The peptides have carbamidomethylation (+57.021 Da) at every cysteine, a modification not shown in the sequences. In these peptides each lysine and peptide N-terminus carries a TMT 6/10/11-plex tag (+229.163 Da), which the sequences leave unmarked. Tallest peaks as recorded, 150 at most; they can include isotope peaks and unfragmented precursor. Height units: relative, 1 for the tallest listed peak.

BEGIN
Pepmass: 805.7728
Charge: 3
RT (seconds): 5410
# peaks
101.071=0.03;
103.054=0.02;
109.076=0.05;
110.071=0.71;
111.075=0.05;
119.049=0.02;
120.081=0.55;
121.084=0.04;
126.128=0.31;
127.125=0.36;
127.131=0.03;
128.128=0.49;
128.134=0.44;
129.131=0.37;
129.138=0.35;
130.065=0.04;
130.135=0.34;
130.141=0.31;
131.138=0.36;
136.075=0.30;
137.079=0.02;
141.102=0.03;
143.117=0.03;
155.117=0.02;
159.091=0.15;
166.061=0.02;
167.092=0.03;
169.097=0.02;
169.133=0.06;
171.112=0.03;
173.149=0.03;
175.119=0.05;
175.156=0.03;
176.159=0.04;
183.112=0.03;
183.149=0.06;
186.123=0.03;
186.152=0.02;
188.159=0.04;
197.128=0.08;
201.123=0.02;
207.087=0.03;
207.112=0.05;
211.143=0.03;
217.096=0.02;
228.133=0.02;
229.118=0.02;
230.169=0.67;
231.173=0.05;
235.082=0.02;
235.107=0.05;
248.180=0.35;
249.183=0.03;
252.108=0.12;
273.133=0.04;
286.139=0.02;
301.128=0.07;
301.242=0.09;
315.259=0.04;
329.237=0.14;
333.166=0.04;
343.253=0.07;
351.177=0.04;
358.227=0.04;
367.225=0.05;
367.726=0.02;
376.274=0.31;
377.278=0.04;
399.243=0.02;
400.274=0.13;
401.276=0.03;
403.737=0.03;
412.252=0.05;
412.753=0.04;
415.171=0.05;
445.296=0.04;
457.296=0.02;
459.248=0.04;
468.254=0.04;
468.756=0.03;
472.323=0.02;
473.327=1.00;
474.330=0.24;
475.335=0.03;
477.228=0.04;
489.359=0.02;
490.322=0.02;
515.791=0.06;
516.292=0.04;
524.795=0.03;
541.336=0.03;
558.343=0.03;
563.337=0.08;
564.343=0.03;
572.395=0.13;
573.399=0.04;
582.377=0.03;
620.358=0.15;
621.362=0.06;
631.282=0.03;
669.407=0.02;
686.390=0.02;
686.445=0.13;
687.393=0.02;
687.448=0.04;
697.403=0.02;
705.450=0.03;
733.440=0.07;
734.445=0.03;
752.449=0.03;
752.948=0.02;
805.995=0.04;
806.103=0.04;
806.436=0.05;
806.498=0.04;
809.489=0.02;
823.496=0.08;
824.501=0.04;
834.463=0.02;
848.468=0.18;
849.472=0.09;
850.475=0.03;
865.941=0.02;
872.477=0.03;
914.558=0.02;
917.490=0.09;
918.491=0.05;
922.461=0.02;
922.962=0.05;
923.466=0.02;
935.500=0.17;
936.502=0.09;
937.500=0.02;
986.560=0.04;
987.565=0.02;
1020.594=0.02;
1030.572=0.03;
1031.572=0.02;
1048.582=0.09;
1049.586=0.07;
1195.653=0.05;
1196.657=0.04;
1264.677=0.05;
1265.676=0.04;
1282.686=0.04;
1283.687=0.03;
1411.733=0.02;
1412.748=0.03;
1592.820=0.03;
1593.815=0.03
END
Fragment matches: 110.071 = imm(H) | 111.075 = imm(H) 13C | 120.081 = imm(F) | 121.084 = imm(F) 13C | 126.128 = reporter ion | 127.125 = reporter ion | 127.131 = reporter ion | 128.128 = reporter ion | 128.134 = reporter ion | 129.131 = reporter ion | 129.138 = reporter ion | 130.135 = reporter ion | 130.141 = reporter ion | 131.138 = reporter ion | 136.075 = imm(Y) | 137.079 = imm(Y) 13C | 143.117 = int GI-CO | 169.133 = int VP-CO | 171.112 = int GI | 183.112 = int SL-H2O | 197.128 = int VP | 201.123 = int SL | 207.112 = int AY-CO | 229.118 = int ID | 230.169 = whole tag | 231.173 = whole tag 13C | 235.107 = int AY | 252.108 = int HN | 273.133 = int YH-CO | 286.139 = int GID | 301.128 = int YH | 301.242 = a1 | 329.237 = b1 | 351.177 = int HNV | 376.274 = y1 | 377.278 = y1 13C | 400.274 = b2 | 401.276 = b2 13C | 403.737 = y5-NH3²⁺ | 412.252 = y5²⁺ | 412.753 = y5²⁺ 13C | 415.171 = int YHN | 473.327 = y2 | 474.330 = y2 13C | 475.335 = y2 13C2 | 563.337 = b3 | 564.343 = b3 13C | 572.395 = y3 | 573.399 = y3 13C | 620.358 = b4 | 621.362 = b4 13C | 669.407 = y4-NH3 | 705.450 = a5 | 733.440 = b5 | 734.445 = b5 13C | 823.496 = y5 | 824.501 = y5 13C | 848.468 = b6 | 849.472 = b6 13C | 850.475 = b6 13C2 | 917.490 = b7-H2O | 918.491 = b7-H2O 13C | 922.461 = b14²⁺ | 922.962 = b14²⁺ 13C | 923.466 = b14²⁺ 13C2 | 935.500 = b7 | 936.502 = b7 13C | 937.500 = b7 13C2 | 986.560 = y6 | 987.565 = y6 13C | 1020.594 = a8 | 1030.572 = b8-H2O | 1031.572 = b8-H2O 13C | 1048.582 = b8 | 1049.586 = b8 13C | 1195.653 = b9 | 1196.657 = b9 13C | 1264.677 = b10-H2O | 1265.676 = b10-H2O 13C | 1282.686 = b10 | 1283.687 = b10 13C | 1411.733 = b11-H2O | 1412.748 = b11-H2O 13C | 1592.820 = b12 | 1593.815 = b12 13C
Sequence: VAYGIDSLFSFYHNVPK, 99%
Modifications: only the fixed ones
Elemental formula: C110[13C]8H173N23[15N]2O29
Mass error: -3.1 ppm
Bonds covered: 15 of 16
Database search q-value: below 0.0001
Protein: Actin-related protein 5 (Actr5, Q80US4)
Residues the ladder does not order: H13-N14

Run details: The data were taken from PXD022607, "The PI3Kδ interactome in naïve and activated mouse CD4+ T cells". Sample organism: Mus musculus. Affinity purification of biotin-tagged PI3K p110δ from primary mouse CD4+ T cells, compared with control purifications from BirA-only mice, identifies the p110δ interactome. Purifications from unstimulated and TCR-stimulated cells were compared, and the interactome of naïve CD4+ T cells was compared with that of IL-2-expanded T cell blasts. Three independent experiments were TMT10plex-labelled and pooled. The protease here was trypsin. Spectra from Q Exactive Plus, fragmentation method HCD.